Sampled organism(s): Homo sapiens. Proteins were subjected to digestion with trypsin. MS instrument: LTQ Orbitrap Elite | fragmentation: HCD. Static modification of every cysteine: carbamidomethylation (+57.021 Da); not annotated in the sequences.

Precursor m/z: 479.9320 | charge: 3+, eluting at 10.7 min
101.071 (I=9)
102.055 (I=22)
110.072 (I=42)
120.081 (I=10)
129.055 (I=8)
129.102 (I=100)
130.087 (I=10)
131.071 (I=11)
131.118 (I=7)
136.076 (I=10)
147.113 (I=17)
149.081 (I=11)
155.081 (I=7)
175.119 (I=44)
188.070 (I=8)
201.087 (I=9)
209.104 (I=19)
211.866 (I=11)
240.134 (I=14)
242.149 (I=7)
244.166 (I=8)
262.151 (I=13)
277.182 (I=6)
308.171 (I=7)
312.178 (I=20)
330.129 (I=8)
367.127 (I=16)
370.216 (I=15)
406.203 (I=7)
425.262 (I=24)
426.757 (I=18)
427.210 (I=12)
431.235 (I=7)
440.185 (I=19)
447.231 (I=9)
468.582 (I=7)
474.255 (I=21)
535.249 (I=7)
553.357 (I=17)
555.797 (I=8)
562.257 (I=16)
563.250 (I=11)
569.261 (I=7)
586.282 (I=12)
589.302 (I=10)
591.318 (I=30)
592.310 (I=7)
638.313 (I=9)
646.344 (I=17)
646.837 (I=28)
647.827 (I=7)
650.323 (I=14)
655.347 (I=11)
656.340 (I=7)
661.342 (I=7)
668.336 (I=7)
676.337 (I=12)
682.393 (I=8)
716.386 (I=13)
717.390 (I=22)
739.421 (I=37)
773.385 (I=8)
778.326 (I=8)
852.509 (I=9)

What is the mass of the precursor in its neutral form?
First m/z − 1.00728, then × 3: 1436.774 Da.

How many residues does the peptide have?
The peptide has 12 residues.

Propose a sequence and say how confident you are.
KQAEEIGEKLHR, probability 0.99

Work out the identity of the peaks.
immonium Q: 101.07
immonium E: 102.06
immonium H: 110.07
b2-H2O^2: 120.08
y1: 175.12
int(AE): 201.09
b2-NH3: 240.13
y4^2: 277.18
y2: 312.18
int(AEE): 330.13
y6^2: 370.22
y3: 425.26
y7^2: 426.76
precursor-NH3^3: 474.26
y4: 553.36
y9^2: 555.80
b5-NH3: 569.26
b5: 586.28
y10^2: 591.32
y11-H2O^2: 646.34
y11-NH3^2: 646.84
y11^2: 655.35
y5: 682.39
y6: 739.42
y7: 852.51